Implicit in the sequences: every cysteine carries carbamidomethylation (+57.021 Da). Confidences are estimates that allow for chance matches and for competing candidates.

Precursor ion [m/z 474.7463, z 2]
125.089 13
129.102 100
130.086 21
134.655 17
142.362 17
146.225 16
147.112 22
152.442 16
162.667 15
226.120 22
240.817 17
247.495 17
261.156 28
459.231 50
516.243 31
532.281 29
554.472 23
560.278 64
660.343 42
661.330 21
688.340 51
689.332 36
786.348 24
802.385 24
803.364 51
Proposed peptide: RSSQTQNK, very likely
Elemental formula: C36H65N15O15
Precursor error: -0.4 ppm
Matched intensity: 56%
Observed mass: 947.478 Da
Order not fixed by the main ion series: R1-Q4
Annotated peaks: 129.10 is y1-H2O, 130.09 is y1-NH3, 147.11 is y1, 261.16 is y2, 459.23 is b4, 532.28 is a5, 560.28 is b5, 660.34 is a6, 688.34 is b6, 802.39 is b7

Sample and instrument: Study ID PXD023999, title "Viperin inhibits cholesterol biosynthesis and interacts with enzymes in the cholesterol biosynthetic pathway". The biological source of the sample is Homo sapiens. The sample: strain: HEK293T; material: cells; genotype: 3x-FLAG empty vector; treatment: anti-FLAG pull-down; extract: anti-FLAG immunoprecipitation. Digestion of the proteins employed trypsin. Mass spectrometer Orbitrap Fusion, fragmentation HCD.